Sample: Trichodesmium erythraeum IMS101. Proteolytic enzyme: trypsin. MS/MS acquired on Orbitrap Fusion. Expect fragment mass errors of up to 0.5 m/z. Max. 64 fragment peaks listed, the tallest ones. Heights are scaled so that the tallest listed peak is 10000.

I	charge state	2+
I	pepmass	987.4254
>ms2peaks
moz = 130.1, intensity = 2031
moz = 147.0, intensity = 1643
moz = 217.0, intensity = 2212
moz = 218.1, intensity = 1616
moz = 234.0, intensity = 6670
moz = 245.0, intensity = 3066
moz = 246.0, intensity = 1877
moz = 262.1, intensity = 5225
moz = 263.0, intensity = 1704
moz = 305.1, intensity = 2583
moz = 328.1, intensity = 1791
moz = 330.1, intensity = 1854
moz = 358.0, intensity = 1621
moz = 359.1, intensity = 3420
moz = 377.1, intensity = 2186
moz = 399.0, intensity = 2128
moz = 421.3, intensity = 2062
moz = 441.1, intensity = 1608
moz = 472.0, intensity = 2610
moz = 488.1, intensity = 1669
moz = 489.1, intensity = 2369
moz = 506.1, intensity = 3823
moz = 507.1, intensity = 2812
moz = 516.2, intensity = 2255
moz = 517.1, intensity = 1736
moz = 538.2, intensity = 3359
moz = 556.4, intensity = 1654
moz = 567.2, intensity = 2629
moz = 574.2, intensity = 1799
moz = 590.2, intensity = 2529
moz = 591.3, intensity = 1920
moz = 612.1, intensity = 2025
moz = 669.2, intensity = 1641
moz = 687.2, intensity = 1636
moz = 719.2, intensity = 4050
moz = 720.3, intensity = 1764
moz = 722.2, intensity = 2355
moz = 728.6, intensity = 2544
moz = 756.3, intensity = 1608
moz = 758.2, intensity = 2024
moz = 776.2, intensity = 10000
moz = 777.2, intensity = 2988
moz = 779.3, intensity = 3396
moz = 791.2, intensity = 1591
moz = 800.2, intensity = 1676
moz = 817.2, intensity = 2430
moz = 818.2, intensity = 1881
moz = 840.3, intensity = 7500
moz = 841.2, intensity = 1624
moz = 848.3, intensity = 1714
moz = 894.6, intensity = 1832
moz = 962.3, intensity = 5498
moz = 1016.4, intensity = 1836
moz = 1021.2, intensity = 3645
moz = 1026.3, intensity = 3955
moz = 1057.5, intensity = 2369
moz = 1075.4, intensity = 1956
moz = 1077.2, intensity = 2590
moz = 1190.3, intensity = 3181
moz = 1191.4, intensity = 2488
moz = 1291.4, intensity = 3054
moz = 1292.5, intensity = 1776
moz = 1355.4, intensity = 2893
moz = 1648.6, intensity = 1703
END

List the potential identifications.
NFDELTDLWGEM[+15.9949]SDSAK, 99%

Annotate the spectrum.
147.0 is y1+; 234.0 is a2+; 245.0 is b2-NH3+; 262.1 is b2+; 305.1 is y3+; 359.1 is b3-H2O+; 377.1 is b3+; 488.1 is b4-H2O+; 489.1 is b4-NH3+ or y5-H2O+; 506.1 is b4+; 507.1 is y5+; 669.2 is y12-H2O++; 720.3 is b6+; 817.2 is b7-H2O+; 840.3 is y8+; 841.2 is y8+ isotope; 1026.3 is y9+; 1355.4 is y12+

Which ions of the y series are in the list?
y1, y3, y5, y8, y9 and y12.

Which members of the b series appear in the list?
b2, b3, b4 and b6.

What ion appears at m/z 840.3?
The ion at m/z 840.3 is y8+, corresponding to the last 8 residues (GEMSDSAK), charge 1+.

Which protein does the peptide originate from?
VWFA domain-containing protein (Tery_3508, Q10YS6), residues 165 to 181.